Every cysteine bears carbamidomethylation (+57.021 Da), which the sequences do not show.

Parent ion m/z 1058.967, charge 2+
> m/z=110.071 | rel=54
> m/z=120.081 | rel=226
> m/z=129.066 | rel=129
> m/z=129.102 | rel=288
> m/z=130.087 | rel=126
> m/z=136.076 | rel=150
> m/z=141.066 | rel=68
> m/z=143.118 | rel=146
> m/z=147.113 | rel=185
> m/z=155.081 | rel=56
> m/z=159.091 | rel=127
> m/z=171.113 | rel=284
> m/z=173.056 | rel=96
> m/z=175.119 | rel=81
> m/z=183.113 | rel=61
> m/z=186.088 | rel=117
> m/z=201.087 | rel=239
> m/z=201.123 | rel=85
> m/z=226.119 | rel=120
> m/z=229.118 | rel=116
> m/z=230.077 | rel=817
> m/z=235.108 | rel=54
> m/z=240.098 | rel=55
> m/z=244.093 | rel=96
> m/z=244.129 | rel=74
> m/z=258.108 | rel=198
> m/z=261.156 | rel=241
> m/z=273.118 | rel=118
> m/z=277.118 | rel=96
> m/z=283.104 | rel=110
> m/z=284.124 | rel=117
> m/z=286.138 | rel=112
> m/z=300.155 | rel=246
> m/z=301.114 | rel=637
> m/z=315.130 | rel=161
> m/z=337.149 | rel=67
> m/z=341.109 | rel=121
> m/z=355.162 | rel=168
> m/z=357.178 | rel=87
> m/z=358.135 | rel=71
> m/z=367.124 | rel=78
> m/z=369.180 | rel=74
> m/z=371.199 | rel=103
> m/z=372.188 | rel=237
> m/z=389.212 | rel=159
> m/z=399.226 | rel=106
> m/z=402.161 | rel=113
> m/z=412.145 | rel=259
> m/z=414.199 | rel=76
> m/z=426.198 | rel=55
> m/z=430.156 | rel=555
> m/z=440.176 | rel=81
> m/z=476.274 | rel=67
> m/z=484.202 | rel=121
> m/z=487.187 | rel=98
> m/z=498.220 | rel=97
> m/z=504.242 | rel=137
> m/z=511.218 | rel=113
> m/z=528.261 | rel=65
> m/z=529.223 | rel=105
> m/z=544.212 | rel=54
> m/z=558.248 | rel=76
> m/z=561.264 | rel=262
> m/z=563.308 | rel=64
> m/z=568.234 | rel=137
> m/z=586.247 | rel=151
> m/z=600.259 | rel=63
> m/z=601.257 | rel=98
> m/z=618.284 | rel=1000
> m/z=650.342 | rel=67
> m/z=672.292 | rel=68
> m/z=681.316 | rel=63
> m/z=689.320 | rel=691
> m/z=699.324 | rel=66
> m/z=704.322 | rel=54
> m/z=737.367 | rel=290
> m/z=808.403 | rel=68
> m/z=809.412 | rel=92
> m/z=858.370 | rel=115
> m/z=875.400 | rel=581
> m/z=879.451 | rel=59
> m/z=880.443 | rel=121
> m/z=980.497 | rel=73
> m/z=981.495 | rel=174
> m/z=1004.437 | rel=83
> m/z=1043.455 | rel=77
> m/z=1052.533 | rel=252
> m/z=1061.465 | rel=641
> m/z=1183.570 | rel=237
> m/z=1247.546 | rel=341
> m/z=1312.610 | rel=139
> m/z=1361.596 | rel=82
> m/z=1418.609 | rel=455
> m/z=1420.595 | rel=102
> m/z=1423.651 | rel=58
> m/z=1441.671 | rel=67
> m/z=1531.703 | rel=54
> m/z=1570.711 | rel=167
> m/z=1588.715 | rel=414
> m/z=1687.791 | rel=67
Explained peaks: 147.113 y1+, 261.156 y2+, 389.212 y3+, 504.242 y4+, 561.264 y5+, 618.284 y6+, 689.320 y7+, 875.400 y8+, 1004.437 y9+, 1061.465 y10+, 1247.546 y11+, 1361.596 y12+, 1418.609 y13+, 1531.703 y14+, 1588.715 y15+, 1687.791 y16+, 173.056 b2+, 230.077 b3+, 301.114 b4+, 430.156 b5+, 529.223 b6+, 586.247 b7+, 129.102 y1-H2O+, 130.087 y1-NH3+, 244.129 y2-NH3+, 371.199 y3-H2O+, 372.188 y3-NH3+, 601.257 y6-NH3+, 672.292 y7-NH3+, 858.370 y8-NH3+, 1043.455 y10-H2O+, 1570.711 y15-H2O+, 283.104 b4-H2O+, 412.145 b5-H2O+, 511.218 b6-H2O+, 568.234 b7-H2O+, 273.118 a4+, 402.161 a5+, 558.248 a7+, 129.066 int. GA, 143.118 int. GL-CO, 171.113 int. GL, 186.088 int. GGA, 201.087 int. AE, 201.123 int. EV-CO, 229.118 int. EV, 240.098 int. GAE-H2O, 244.093 int. DQ, 258.108 int. GAE, 286.138 int. EVG, 300.155 int. AEV, 315.130 int. GGAE, 357.178 int. GAEV, 358.135 int. DQN, 399.226 int. EVGL, 487.187 int. NWGE, 159.091 Imm-W
Ranked matches:
* N[Deamidated]GGAEVGLGNWGEWAGGDQNK | confident
Chemical formula: C90H129N27O33; Calculated monoisotopic mass: 2115.9246 Da; Share of listed intensity explained: 74%; Cleavages seen: 19 of 20; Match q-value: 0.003; From protein: Glucosidase 2 subunit beta (LOC118269710, A0A2H1VSG9); Location: 438-458; Species: Spodoptera frugiperda; Measured neutral mass: 2115.919 Da

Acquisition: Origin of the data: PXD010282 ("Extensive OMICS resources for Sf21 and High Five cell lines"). The study's record names Spodoptera frugiperda and Trichoplusia ni. Sample conditions: strain: Sf21; material: cells; extract: tryptic peptides, high pH reversed-phase prefractionated; method: MaxQuant Andromeda peak list, HCD FTMS. The peptides come from proteins digested with trypsin. The software merged each recognised isotope cluster into one peak at charge 1.